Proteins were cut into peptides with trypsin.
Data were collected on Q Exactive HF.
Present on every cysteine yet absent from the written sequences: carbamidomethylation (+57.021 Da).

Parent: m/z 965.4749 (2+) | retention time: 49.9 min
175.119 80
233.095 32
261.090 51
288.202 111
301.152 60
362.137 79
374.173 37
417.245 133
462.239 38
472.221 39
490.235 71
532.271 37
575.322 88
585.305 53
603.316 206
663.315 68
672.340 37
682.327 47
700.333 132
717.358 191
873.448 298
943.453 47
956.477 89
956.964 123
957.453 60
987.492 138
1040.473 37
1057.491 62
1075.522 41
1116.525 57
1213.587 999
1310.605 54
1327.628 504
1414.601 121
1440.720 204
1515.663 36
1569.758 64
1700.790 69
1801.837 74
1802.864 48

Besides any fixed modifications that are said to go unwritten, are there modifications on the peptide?
Negative.

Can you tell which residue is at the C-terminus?
The residue is arginine (R).

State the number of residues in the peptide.
The peptide is 16 residues long.

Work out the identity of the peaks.
* 175.119 = y1
* 288.202 = y2
* 417.245 = y3
* 532.271 = y4
* 663.315 = y5
* 873.448 = y7
* 987.492 = y8
* 1116.525 = y9
* 1213.587 = y10
* 1327.628 = y11
* 1440.720 = y12
* 1569.758 = y13
* 1700.790 = y14
* 1801.837 = y15
* 490.235 = b4
* 603.316 = b5
* 717.358 = b6
* 943.453 = b8
* 1057.491 = b9
* 1310.605 = y11-NH3
* 472.221 = b4-H2O
* 585.305 = b5-H2O
* 700.333 = b6-NH3
* 1040.473 = b9-NH3
* 462.239 = a4
* 575.322 = a5
* 956.964 = precursor-NH3++
* 233.095 = TM internal
* 261.090 = ME internal
* 362.137 = TME internal
* 374.173 = MEI internal

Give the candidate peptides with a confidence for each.
KTMEINPENPIMDELR, 0.99

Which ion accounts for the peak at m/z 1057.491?
m/z: 1057.491 | Ion: b9 | Description: the first 9 residues (KTMEINPEN), charge 1+

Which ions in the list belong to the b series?
b4, b5, b6, b8 and b9.

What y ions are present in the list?
y1, y2, y3, y4, y5, y7, y8, y9, y10, y11, y12, y13, y14 and y15.

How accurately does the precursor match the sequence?
The calculated value is m/z 965.4741, and the resulting error is +0.9 ppm.